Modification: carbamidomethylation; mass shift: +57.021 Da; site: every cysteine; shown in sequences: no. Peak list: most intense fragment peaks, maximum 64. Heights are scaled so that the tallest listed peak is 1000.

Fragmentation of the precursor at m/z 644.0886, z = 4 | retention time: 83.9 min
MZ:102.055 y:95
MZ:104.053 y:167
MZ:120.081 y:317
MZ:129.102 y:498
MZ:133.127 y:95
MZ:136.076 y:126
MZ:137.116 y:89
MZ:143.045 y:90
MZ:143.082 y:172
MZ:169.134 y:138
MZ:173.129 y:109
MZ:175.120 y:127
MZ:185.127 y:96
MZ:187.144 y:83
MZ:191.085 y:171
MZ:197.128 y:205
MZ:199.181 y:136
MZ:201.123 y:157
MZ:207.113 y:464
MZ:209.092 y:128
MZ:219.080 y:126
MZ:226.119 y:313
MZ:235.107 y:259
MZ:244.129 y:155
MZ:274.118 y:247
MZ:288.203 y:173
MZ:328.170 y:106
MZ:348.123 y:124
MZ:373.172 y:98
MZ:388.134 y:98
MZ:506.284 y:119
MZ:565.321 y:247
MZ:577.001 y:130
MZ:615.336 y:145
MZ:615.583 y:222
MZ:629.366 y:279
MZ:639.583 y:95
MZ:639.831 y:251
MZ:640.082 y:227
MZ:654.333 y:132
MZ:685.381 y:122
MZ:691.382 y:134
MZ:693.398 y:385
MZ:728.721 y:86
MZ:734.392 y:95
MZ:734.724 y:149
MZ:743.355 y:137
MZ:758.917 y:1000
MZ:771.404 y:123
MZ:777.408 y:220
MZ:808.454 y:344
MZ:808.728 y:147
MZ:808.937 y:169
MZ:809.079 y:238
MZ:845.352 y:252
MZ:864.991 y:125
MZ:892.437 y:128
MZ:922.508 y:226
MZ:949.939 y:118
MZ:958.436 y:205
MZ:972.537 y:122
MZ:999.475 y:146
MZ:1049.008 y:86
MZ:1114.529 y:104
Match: DKEEEVDLVMQKVESLRQELR 99%
Modified residues: none
Molecular formula: C108H185N31O39S
Calculated mass: 2572.3167 Da
Error: +3.3 ppm
Explained intensity: 52%
From protein: Serine/threonine-protein kinase MRCK alpha (CDC42BPA, Q5VT25)
Position in protein: 602-622
Neutral mass: 2572.325 Da
Order not shown by the fragments: D1-K2, E5-V6, V13-E19
Annotated peaks: y12^2+ 758.92, y11^2+ 693.40, y13^2+ 808.45, b2-H2O 226.12, y10^2+ 629.37, b7 845.35, p-NH3^4+ 639.83, y9^2+ 565.32, p-NH3^4+ iso1 640.08, y15^2+ 922.51, y19^3+ 777.41, b8 958.44, y2 288.20, imm M 104.05, internal-SL 201.12, b2 244.13, y18^3+ iso1 734.72, y15^3+ 615.34, y17^3+ 691.38, y14^3+ 577.00, y1 175.12, y14^2+ 864.99, y12^3+ 506.28, internal-SL-CO 173.13, internal-EEE 388.13, b3 373.17, imm E 102.06, y18^3+ 734.39, p-H2O^4+ 639.58

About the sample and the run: Taxonomy: Homo sapiens. The sample: extract: whole proteome; method: triplex SILAC (light/medium/heavy), basic reversed-phase fractionation, Q Exactive; silac mix: light DMSO, medium lenalidomide 1 uM, heavy lenalidomide 10 uM; fraction: 07. The sample was digested using trypsin. Which fragmentation method? HCD.